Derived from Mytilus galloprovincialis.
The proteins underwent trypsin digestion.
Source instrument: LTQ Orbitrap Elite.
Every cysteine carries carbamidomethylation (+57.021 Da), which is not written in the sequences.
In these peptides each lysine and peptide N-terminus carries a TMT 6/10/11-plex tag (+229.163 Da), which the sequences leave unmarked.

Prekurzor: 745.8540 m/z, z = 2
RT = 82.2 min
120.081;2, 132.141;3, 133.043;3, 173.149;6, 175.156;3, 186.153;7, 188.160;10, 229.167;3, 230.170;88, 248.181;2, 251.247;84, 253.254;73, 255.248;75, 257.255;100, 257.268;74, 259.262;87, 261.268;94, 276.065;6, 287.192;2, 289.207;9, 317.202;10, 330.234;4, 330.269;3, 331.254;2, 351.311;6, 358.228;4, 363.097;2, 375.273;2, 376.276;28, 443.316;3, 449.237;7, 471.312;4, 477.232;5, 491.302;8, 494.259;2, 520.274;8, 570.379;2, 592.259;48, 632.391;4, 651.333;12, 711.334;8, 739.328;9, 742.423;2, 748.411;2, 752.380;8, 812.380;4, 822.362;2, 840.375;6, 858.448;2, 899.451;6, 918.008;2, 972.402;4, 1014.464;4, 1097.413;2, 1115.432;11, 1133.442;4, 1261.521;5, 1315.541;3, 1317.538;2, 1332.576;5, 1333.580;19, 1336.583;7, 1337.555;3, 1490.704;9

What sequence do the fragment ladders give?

The precursor ion (m/z 745.8540, charge 2+) has a neutral mass of 1489.693 Da.

Here is the y series, read from the C-terminus and starting from water plus a proton (19.018):
y1 376.276: +357.258 = K(+229.16)
y2 491.302: +115.026 = D
y3 651.333: +160.031 = C(+57.02)
y4 752.380: +101.047 = T
y5 899.451: +147.071 = F
From the last y ion up to MH+: 591.25 = residues not identified by this step

In the b series, reading runs from the N-terminus and begins at a proton (1.007):
b1 317.202: +316.195 = S with the terminal +229.16
b2 477.232: +160.030 = C(+57.02)
b3 592.259: +115.027 = D
b4 739.328: +147.069 = F
b5 840.375: +101.047 = T
b7 1115.432: +275.057 = a gap that may be C(+57.02) + D (this step gives no order)
Mass difference, last b ion to MH+ minus H2O: 357.26 = K(+229.16)

So the match is SCDFTCDK, and its mass works out to 1489.695 Da.

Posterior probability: 0.99
Matched peaks: 230.17: intact tag, 592.26: b3, 376.28: y1, 651.33: y3, 1115.43: b7, 317.20: b1, 1490.70: precursor, 739.33: b4, 289.21: a1, 752.38: y4, 711.33: a4, 491.30: y2, 449.24: a2, 899.45: y5, 840.38: b5, 477.23: b2, 812.38: a5, 133.04: imm C(cam), 120.08: imm F, 822.36: b5-H2O, 1097.41: b7-H2O